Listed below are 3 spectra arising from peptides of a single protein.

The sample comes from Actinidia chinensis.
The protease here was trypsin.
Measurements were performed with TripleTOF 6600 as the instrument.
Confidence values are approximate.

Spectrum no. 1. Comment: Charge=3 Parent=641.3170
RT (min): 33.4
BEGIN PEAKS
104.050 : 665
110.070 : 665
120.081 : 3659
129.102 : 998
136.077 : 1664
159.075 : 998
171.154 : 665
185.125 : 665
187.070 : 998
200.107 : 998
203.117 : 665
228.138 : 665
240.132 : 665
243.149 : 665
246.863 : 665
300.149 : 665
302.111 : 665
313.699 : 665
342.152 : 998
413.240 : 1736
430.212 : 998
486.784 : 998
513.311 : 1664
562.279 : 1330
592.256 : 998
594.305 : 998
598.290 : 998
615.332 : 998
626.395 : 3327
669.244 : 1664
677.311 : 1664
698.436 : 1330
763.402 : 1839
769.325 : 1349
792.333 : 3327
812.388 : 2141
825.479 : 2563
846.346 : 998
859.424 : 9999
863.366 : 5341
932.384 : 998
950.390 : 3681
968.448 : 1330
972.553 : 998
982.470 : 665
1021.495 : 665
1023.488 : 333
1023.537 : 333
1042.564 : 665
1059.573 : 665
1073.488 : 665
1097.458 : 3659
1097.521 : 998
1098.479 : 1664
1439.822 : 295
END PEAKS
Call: KGDIVLAQFSADDSWNR
Estimated probability: 0.99
Assignments: 120.081: Imm-F, 187.070: internal AD, 313.699: b6 2+, 413.240: b8 2+, 486.784: b9 2+, 513.311: b5, 562.279: y4, 626.395: b6, 677.311: y5, 792.333: y6, 825.479: b8, 846.346: y7-NH3, 863.366: y7, 932.384: y8-H2O, 950.390: y8, 972.553: b9, 1042.564: b10-NH3, 1059.573: b10, 1097.458: y9

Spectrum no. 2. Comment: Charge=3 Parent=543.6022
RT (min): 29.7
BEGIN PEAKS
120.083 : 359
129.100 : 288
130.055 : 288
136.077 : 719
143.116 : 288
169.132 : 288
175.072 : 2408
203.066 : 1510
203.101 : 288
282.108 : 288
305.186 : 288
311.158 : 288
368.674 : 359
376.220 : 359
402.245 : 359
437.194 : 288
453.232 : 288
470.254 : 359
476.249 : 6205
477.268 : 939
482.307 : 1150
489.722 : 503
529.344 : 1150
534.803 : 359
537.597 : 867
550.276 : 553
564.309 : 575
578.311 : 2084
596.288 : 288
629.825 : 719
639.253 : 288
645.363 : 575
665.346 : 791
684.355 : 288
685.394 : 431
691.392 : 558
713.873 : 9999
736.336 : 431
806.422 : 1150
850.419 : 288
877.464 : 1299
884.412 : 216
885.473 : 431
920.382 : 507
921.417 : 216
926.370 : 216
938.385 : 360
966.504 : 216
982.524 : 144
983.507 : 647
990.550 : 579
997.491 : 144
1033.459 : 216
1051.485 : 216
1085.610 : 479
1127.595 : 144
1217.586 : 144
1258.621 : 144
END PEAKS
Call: DSPAMHIADLTTASAK
Estimated probability: 0.99
Assignments: 129.100: y1-H2O, 175.072: a2, 203.066: b2, 203.101: internal TT, 282.108: b3-H2O, 305.186: y3, 376.220: y4, 437.194: internal PAMH, 476.249: y14 3+, 477.268: y5, 537.597: precursor-H2O 3+, 550.276: internal PAMHI, 564.309: y11 2+, 578.311: y6, 629.825: y12 2+, 639.253: b6, 665.346: y13 2+, 691.392: y7, 713.873: y14 2+, 806.422: y8, 877.464: y9, 920.382: b9-H2O, 938.385: b9, 990.550: y10, 1033.459: b10-H2O, 1051.485: b10, 1127.595: y11, 1258.621: y12

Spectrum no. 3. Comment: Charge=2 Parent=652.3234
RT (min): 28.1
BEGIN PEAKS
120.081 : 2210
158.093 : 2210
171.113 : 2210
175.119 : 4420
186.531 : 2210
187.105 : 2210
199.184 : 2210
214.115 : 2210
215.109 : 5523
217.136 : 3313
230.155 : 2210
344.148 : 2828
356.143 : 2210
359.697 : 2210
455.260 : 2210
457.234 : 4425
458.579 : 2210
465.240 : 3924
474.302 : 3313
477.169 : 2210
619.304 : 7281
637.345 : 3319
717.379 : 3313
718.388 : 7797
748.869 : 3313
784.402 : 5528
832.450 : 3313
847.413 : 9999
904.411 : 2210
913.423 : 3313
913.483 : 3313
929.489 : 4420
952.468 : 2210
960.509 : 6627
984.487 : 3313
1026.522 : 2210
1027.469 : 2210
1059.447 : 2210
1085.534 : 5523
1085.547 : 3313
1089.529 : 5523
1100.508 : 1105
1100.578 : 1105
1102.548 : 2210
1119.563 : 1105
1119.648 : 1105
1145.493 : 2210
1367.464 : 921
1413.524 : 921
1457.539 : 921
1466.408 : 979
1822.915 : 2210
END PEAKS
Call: DVEIEVETVDR
Estimated probability: 0.99
Assignments: 158.093: y1-NH3, 175.119: y1, 187.105: a2, 344.148: b3, 359.697: y6 2+, 457.234: b4, 619.304: y5, 847.413: y7, 960.509: y8, 1089.529: y9

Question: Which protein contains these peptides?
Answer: Ribonuclease (CEY00_Acc17948, A0A2R6QG61).

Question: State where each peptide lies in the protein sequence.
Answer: DSPAMHIADLTTASAK (559-574), DVEIEVETVDR (644-654), KGDIVLAQFSADDSWNR (782-798).

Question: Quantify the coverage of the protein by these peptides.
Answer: That is 44 of 988 residues, so 4%.